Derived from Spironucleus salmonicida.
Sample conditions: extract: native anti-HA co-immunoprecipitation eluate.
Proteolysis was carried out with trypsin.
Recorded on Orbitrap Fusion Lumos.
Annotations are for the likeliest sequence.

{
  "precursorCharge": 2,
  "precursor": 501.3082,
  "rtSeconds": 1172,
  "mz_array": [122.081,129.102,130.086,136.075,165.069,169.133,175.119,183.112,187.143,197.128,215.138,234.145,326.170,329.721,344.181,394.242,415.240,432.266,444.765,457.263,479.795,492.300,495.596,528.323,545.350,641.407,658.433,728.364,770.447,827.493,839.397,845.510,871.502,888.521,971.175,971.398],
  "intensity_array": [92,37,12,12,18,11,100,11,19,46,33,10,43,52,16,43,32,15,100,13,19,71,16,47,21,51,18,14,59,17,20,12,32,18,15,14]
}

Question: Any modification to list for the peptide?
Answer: No.

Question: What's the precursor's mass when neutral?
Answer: 1000.602 Da; that is (m/z − 1.00728) times 2.

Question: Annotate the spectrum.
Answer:
| m/z | ion |
|---|---|
| 175.119 | y1 |
| 187.143 | a2 |
| 197.128 | b2-H2O |
| 215.138 | b2 |
| 326.170 | b3-H2O |
| 329.721 | y5 2+ |
| 344.181 | b3 |
| 394.242 | y6 2+ |
| 415.240 | y3-NH3 |
| 432.266 | y3 |
| 444.765 | y7 2+ |
| 457.263 | b4 |
| 492.300 | p-H2O 2+ |
| 528.323 | y4-NH3 |
| 545.350 | y4 |
| 641.407 | y5-NH3 |
| 658.433 | y5 |
| 770.447 | y6-NH3 |
| 827.493 | b7 |
| 871.502 | y7-NH3 |
| 888.521 | y7 |

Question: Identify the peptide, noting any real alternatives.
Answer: LTEILTRR
Estimated confidence: confident, 99%
Alternatives: none